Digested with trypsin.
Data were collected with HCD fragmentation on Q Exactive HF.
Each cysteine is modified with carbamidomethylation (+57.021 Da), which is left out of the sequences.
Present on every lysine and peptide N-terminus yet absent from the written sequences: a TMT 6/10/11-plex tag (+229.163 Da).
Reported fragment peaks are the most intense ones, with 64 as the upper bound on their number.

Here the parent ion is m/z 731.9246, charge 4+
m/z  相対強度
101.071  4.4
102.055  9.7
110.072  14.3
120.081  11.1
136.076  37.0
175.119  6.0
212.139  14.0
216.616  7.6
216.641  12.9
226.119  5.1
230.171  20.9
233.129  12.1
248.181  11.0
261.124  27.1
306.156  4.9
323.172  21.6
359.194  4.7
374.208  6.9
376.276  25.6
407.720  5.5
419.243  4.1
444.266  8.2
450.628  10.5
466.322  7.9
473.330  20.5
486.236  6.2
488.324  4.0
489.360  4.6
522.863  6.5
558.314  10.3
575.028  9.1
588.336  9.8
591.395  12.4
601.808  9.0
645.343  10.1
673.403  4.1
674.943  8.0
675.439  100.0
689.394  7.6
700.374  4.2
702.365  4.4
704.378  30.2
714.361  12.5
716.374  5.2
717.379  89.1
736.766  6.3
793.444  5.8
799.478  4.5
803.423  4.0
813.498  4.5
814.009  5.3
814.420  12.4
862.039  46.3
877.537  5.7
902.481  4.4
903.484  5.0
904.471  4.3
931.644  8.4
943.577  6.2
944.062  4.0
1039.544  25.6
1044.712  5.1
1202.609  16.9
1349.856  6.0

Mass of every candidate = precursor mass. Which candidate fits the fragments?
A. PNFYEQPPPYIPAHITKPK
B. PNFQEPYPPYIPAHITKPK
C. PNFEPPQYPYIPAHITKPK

C, namely PNFEPPQYPYIPAHITKPK. b and y ion matches: 16 for A, 16 for B and 18 for C.

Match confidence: 99%
Peak identities:
376.276 → y1
473.330 → y2
931.644 → y4
466.322 → y4++
1044.712 → y5
522.863 → y5++
591.395 → y6++
675.439 → y8++
450.628 → y8+++
488.324 → y9+++
862.039 → y11++
575.028 → y11+++
943.577 → y12++
736.766 → y15+++
588.336 → b3
717.379 → b4
1039.544 → b7
1202.609 → b8
226.119 → internal-PQ
233.129 → internal-YP-CO
261.124 → internal-YP
306.156 → internal-PAH
323.172 → internal-PPQ
374.208 → internal-PYI
419.243 → internal-IPAH
486.236 → internal-PPQY
101.071 → imm Q
102.055 → imm E
110.072 → imm H
120.081 → imm F
136.076 → imm Y
230.171 → cleaved tag